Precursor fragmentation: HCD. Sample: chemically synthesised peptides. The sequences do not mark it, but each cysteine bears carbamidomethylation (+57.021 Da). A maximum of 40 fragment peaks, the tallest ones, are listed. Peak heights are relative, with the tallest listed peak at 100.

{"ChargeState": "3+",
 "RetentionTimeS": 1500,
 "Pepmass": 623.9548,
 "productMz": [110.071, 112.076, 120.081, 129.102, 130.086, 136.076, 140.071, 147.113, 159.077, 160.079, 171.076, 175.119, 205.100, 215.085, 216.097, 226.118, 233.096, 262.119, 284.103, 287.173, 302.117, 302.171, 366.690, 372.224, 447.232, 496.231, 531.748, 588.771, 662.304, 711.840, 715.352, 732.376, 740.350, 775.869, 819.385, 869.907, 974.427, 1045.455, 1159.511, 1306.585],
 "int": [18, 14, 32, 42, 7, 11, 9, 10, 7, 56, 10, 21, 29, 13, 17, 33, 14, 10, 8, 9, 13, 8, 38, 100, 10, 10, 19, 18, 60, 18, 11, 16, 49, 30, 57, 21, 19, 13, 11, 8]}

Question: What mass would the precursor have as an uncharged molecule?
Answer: Neutral mass = 3 × (m/z − 1.00728) = 1868.843 Da.

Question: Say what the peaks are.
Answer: 120.081 -> Imm-F; 159.077 -> int. SA; 175.119 -> y1; 205.100 -> a2; 215.085 -> b2-18; 216.097 -> int. SAG; 233.096 -> b2; 262.119 -> int. FN; 302.117 -> b3-18; 302.171 -> y5^2; 366.690 -> y6^2; 447.232 -> y4; 496.231 -> y9^2; 531.748 -> y10^2; 588.771 -> y11^2; 662.304 -> y12^2; 711.840 -> y13^2; 715.352 -> y6-17; 732.376 -> y6; 740.350 -> y14^2; 775.869 -> y15^2; 819.385 -> y16^2; 869.907 -> y17^2; 974.427 -> y9-17; 1159.511 -> y11-17; 1306.585 -> y12-17

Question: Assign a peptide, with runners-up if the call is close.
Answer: MTSAGVFNAGSDERANSR, 99%

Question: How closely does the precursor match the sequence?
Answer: Calculated m/z 623.9551 implies an error of -0.5 ppm.

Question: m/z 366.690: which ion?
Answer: Identity of m/z 366.690: y6^2 - the last 6 residues (ERANSR), charge 2+.

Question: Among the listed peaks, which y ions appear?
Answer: y1, y4, y5, y6, y9, y10, y11, y12, y13, y14, y15, y16 and y17.